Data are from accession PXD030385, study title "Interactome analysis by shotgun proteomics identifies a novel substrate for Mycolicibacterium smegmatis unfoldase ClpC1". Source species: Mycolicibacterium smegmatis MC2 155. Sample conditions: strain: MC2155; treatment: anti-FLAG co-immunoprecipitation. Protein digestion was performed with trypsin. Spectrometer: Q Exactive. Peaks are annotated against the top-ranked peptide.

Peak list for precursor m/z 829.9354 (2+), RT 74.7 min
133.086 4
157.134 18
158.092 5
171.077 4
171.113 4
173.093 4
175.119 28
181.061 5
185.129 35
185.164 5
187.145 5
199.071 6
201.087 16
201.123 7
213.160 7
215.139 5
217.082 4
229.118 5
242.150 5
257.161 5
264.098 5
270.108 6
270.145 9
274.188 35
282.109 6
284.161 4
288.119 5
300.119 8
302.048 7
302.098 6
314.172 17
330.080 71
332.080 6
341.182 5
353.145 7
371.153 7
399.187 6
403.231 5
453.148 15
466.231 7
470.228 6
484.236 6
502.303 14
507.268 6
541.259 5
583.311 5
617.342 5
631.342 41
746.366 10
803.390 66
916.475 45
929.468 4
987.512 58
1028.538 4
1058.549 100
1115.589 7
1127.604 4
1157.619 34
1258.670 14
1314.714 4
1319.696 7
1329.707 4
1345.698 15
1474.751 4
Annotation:
a(2)	157.13
y(1)-17	158.09
int. VA	171.11
int. AE-28	173.09
y(1)	175.12
b(2)	185.13
int. ES-18	199.07
int. AE	201.09
int. TV	201.12
int. ES	217.08
int. EV	229.12
int. VAA	242.15
y(2)-17	257.16
int. AES-18	270.11
y(2)	274.19
int. AES	288.12
int. GDE	302.10
b(3)	314.17
y(3)	403.23
b(5)-18	484.24
y(4)	502.30
b(6)-18	583.31
y(5)	631.34
y(6)	746.37
y(7)	803.39
y(8)	916.48
y(9)	987.51
y(10)	1058.55
y(11)	1157.62
y(12)	1258.67
y(13)	1345.70
y(14)	1474.75
Top hit: LAESTVAALGDEVEVR
Posterior probability: 0.99
Molecular formula: C70H119N19O27; Monoisotopic mass: 1657.8523 Da; Precursor mass error: +2.4 ppm; Matched intensity: 71%; Bond coverage: 14 of 15; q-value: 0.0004; Order taken from the database: L1-A2